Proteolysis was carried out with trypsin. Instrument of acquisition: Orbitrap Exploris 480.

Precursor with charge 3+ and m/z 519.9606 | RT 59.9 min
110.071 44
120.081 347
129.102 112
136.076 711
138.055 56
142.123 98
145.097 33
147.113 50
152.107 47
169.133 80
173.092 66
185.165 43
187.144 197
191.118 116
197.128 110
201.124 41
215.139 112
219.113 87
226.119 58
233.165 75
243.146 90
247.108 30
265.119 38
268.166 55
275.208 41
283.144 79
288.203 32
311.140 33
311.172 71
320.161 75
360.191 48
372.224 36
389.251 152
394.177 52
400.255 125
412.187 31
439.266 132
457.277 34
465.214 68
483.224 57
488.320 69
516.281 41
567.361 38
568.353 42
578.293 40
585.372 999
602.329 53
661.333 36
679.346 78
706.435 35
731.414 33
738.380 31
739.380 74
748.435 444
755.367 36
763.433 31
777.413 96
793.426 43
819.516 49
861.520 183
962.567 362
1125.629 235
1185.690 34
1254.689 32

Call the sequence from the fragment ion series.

With a charge of 3+, the precursor at m/z 519.9606 amounts to 1556.860 Da as a neutral molecule.

y ladder as read from the C-terminus, with water plus a proton (19.018) as the base:
y1 147.113: +128.095 = K
y2 275.208: +128.095 = K
y3 389.251: +114.043 = N
y4 488.320: +99.069 = V
y5 585.372: +97.052 = P
y6 748.435: +163.063 = Y
y7 861.520: +113.085 = L/I
y8 962.567: +101.047 = T
y9 1125.629: +163.062 = Y
From the end of the y ladder to the whole peptide (MH+): 432.24 = a gap, left open

So far the sequence reads (432.24 Da)YTLYPVNKK, with masses in place of the unread parts. Each L may be isoleucine.

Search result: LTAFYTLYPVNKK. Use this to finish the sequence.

432.24 = LTAF (calculated 432.237)
The peptide's calculated mass is 1556.860 Da.

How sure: 99%
Labelled peaks:
y1 147.113
y2 275.208
y3 389.251
y4 488.320
y5 585.372
y6 748.435
y7 861.520
y8 962.567
y9 1125.629
b2 215.139
y1-H2O 129.102
y3-NH3 372.224
y6-NH3 731.414
y10-H2O 1254.689
b2-H2O 197.128
b3-H2O 268.166
b5-H2O 578.293
b6-H2O 679.346
a2 187.144
int(TA-CO) 145.097
int(TA) 173.092
int(AF-CO) 191.118
int(AF) 219.113
int(NK) 243.146
int(YT-H2O) 247.108
int(YT) 265.119
int(FY-CO) 283.144
int(FY) 311.140
int(PVN) 311.172
int(TAF) 320.161
int(YPV) 360.191
int(FYT-H2O) 394.177
int(FYT) 412.187
int(PVNK) 439.266
int(TAFY) 483.224
imm(F) 120.081
imm(Y) 136.076